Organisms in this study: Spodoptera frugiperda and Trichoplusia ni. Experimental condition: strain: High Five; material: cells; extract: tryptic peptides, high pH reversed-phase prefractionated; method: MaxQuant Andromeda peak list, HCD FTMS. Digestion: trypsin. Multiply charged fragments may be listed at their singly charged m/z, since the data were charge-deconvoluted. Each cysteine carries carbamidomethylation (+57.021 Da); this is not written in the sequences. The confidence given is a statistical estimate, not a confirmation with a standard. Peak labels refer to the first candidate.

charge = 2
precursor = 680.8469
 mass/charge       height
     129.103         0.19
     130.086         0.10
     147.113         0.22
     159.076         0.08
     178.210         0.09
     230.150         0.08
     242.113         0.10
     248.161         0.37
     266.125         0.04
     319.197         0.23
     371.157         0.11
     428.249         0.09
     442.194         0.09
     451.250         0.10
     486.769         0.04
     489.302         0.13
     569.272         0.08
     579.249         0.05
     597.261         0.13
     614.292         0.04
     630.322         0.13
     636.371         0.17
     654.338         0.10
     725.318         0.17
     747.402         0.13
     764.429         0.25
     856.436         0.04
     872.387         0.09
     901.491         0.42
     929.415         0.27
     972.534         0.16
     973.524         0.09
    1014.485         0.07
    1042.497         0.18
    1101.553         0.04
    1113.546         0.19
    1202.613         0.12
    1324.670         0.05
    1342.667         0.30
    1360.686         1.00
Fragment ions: y1 147.113 | y2 248.161 | y3 319.197 | y5 489.302 | y6 636.371 | y7 764.429 | y8 901.491 | y8++ 451.250 | y9 972.534 | y9++ 486.769 | y10 1101.553 | y11 1202.613 | y12++ 630.322 | b2 159.076 | b6 597.261 | b7 725.318 | b8 872.387 | b9 929.415 | b10 1042.497 | b11 1113.546 | y1-H2O 129.103 | y1-NH3 130.086 | y2-H2O 230.150 | y7-NH3 747.402 | b3-H2O 242.113 | b4-H2O 371.157 | b5-H2O 442.194 | b6-H2O 579.249 | a6 569.272 | parent 1360.686 | internal-HQ 266.125
Top candidate: TGTEAHQFGLATK [99%]
Modifications: none | Chemical formula: C59H93N17O20 | Theoretical neutral mass: 1359.6783 Da | Explained intensity: 86% | Bond coverage: 12 of 12 | From protein: Uncharacterized protein LOC113494172 (LOC113494172, A0A7E5VJ06) | Location: 203-215 | Observed mass: 1359.679 Da | Peptide ends: one end was not made by the enzyme | Order not shown by the fragments: none